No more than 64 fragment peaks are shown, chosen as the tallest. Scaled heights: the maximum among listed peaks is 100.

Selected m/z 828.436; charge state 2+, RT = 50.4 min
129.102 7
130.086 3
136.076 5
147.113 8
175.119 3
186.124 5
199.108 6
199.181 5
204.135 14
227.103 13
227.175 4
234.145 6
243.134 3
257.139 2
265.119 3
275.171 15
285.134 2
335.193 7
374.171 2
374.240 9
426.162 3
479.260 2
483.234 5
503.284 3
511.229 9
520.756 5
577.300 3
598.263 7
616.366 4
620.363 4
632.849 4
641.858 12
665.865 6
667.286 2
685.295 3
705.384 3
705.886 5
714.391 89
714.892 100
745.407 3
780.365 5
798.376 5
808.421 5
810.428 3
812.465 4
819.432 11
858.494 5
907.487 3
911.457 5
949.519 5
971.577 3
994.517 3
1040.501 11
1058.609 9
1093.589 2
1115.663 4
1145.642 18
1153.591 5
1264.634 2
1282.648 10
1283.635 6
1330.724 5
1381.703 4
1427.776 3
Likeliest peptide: [Delta:H(2)C(2)]-EAFHSSILELEVAGK
Confidence in the match: medium, 80%
Close rivals: none close
Measured neutral mass: 1654.857 Da
Marked peaks: 129.10 (y1-H2O); 130.09 (y1-NH3); 147.11 (y1); 186.12 (y2-H2O); 199.11 (a2); 199.18 (int(IL-CO)); 204.14 (y2); 227.10 (b2); 227.18 (int(IL)); 243.13 (int(LE)); 257.14 (int(FH-CO)); 275.17 (y3); 285.13 (int(FH)); 374.17 (b3); 374.24 (y4); 483.23 (a4); 503.28 (y5); 511.23 (b4); 520.76 (b9++); 577.30 (b10++); 598.26 (b5); 616.37 (y6); 632.85 (y12-H2O++); 641.86 (y12++); 667.29 (b6-H2O); 685.30 (b6); 745.41 (y7); 780.37 (b7-H2O); 798.38 (b7); 819.43 (precursor-H2O++); 858.49 (y8); 911.46 (b8); 971.58 (y9); 1040.50 (b9); 1058.61 (y10); 1145.64 (y11); 1153.59 (b10); 1381.70 (b12)

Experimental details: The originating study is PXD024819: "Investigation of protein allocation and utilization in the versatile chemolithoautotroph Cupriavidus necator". Species: Cupriavidus necator H16. Bead-beating lysis in urea/TEAB, DTT reduction, chloroacetamide alkylation, Lys-C and trypsin digestion, SPE cleanup; nanoLC C18 (50 cm) 90 min gradient on Q Exactive HF, data-dependent top-8 acquisition, label-free. Sample details: strain: H16 (DSM 428); genome: GCA_000009285.2; material: whole cells; setting: chemostat steady state; medium: minimal medium, ammonium limitation (fructose carbon source); dilution rate: 0.25 per hour. The enzyme used for digestion was trypsin. Instrument: Q Exactive HF (fragmentation by HCD).